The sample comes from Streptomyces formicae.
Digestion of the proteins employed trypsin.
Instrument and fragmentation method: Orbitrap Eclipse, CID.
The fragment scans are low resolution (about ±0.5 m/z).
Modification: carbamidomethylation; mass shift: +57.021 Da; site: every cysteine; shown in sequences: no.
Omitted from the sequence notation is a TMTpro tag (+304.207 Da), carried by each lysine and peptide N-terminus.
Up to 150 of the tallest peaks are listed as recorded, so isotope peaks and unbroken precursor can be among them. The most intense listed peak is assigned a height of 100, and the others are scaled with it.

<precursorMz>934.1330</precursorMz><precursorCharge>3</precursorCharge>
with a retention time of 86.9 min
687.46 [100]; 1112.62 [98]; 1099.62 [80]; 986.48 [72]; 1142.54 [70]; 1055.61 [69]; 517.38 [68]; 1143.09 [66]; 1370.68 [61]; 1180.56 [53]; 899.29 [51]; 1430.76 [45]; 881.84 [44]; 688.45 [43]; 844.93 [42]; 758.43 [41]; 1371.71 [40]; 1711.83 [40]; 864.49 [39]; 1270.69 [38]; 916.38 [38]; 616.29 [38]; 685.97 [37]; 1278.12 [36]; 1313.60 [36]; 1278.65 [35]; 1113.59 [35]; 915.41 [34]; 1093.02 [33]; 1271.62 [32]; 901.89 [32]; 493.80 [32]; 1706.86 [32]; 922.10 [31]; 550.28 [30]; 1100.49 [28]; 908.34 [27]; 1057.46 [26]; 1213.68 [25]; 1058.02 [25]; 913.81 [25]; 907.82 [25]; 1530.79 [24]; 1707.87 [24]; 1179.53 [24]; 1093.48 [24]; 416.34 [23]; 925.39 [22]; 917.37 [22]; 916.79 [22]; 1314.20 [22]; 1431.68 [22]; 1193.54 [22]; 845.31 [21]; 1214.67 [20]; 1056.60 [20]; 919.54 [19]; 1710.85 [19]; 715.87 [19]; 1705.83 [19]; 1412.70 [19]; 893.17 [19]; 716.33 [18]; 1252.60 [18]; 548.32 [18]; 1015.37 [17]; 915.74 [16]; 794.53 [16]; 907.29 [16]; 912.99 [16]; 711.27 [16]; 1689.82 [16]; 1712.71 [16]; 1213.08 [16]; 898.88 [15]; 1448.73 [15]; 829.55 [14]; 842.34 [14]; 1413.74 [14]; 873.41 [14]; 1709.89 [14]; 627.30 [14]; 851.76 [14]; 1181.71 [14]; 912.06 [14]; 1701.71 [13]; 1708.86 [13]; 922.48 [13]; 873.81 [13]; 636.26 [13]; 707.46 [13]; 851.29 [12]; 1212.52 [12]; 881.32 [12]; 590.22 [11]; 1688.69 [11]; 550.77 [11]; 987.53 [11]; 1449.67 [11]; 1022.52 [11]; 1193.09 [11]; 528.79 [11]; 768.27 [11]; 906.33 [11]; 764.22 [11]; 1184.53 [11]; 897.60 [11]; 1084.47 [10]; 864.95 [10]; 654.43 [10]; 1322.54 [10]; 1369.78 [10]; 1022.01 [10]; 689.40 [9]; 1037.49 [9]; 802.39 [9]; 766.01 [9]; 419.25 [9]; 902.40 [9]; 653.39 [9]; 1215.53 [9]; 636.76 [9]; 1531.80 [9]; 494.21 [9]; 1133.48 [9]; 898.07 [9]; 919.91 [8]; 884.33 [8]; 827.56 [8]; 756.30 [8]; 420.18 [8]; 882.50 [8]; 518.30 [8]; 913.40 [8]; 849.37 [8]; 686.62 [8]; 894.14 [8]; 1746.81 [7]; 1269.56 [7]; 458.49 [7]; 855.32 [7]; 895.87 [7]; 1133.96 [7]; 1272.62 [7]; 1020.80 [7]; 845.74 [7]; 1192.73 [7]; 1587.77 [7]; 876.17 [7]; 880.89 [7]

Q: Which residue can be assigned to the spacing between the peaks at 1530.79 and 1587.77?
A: The distance between the peaks is 56.98, which fits the residue mass of glycine (G), 57.02.

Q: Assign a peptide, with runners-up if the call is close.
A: DGAYGFAIGDVCGTGPEAAAVTGLAR - 0.99

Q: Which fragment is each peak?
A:
y4	416.34
b6^2	458.49
y5	517.38
y5 isotope	518.30
b3	548.32
y6	616.29
y7	687.46
y7 isotope	688.45
y15^2	715.87
y8	758.43
b13^2	794.53
y9	829.55
b14^2	844.93
b15-H2O^2	864.49
b15^2	873.41
b6	915.41
b16^2	922.10
b7 or b17^2	986.48
b18^2	1022.01
y11	1055.61
y11 isotope	1056.60
b19^2	1057.46
b20^2	1093.02
b8	1099.62
b8 isotope	1100.49
y12	1112.62
y12 isotope	1113.59
b21^2	1142.54
b22^2	1193.09
y13	1213.68
y13 isotope	1214.67
y14	1270.69
b24^2	1278.12
b25^2	1313.60
b11	1370.68
b11 isotope	1371.71
y15	1430.76
y15 isotope	1431.68
b12	1530.79
b12 isotope	1531.80
b13	1587.77

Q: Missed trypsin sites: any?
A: No, none.

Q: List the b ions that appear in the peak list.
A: b3, b6, b8, b11, b12, b13, b14, b15, b16, b18, b19, b20, b21, b22, b24 and b25.

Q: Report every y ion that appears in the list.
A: y4, y5, y6, y7, y8, y9, y11, y12, y13, y14 and y15.

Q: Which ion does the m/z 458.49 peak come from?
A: The peak at m/z 458.49 is the ion b6^2, which here means the first 6 residues (DGAYGF), charge 2+.